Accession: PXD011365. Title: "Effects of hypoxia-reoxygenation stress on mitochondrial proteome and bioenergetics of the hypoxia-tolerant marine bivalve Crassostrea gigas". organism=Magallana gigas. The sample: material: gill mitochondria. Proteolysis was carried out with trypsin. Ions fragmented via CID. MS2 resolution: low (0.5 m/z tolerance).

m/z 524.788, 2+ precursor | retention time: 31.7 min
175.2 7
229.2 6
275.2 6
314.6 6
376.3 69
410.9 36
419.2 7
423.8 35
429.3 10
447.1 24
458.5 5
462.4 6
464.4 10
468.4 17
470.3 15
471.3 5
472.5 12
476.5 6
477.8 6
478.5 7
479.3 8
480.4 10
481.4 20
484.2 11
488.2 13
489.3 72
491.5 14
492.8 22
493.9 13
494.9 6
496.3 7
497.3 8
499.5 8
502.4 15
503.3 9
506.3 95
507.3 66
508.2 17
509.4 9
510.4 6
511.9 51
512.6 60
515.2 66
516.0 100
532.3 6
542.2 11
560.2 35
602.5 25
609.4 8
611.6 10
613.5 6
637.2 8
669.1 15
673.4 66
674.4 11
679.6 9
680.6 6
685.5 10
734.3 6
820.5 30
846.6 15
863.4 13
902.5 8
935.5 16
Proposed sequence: IDM(+15.99)AIITQK
Probability correct: 0.99
Not ruled out: none
PTMs: oxidation on M3
Elemental formula: C45H81N11O15S
Calculated mass: 1047.5634 Da
Intensity explained: 42%
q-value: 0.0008
Precursor neutral mass: 1047.561 Da
Labelled peaks:
- 229.2: b2
- 275.2: y2
- 376.3: y3
- 410.9: y7^2
- 419.2: a4
- 429.3: b4-H2O
- 447.1: b4
- 468.4: y8^2
- 489.3: y4
- 516.0: p-H2O^2
- 532.3: a5
- 542.2: b5-H2O
- 560.2: b5
- 602.5: y5
- 673.4: y6
- 674.4: y6+i
- 820.5: y7
- 902.5: b8
- 935.5: y8